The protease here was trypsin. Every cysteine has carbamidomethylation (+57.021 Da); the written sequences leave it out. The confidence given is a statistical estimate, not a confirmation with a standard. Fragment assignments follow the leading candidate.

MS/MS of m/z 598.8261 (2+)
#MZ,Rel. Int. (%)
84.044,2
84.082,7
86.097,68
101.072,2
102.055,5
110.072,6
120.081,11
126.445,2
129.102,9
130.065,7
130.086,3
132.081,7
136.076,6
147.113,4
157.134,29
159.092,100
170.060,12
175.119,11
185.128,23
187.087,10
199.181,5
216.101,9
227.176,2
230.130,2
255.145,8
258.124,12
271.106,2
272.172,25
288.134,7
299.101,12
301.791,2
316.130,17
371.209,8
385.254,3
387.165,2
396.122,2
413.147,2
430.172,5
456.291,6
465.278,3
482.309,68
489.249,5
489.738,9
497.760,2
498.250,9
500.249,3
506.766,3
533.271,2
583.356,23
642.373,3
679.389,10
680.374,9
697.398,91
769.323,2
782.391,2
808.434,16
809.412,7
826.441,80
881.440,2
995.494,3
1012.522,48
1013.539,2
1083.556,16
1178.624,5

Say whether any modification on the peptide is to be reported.
None.

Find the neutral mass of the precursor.
By the relation M = (m/z − 1.00728) × 2, M is 1195.638 Da.

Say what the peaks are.
y1 at 175.119; y2 at 272.172; y3 at 385.254; y4 at 482.309; y5 at 583.356; y6 at 697.398; y7 at 826.441; y8 at 1012.522; y8++ at 506.766; y9 at 1083.556; b2 at 185.128; b3 at 371.209; b4 at 500.249; y2-NH3 at 255.145; y4-NH3 at 465.278; y6-H2O at 679.389; y6-NH3 at 680.374; y7-H2O at 808.434; y7-NH3 at 809.412; y8-NH3 at 995.494; y8-H2O++ at 497.760; y8-NH3++ at 498.250; y9-H2O++ at 533.271; a2 at 157.134; AW-CO internal at 230.130; AW internal at 258.124; WE-CO internal at 288.134; WE internal at 316.130; AWE internal at 387.165; WEN internal at 430.172; immonium E-H2O at 84.044; immonium L/I at 86.097; immonium E at 102.055; immonium W at 159.092

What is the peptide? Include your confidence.
LAWENTPLPR, secure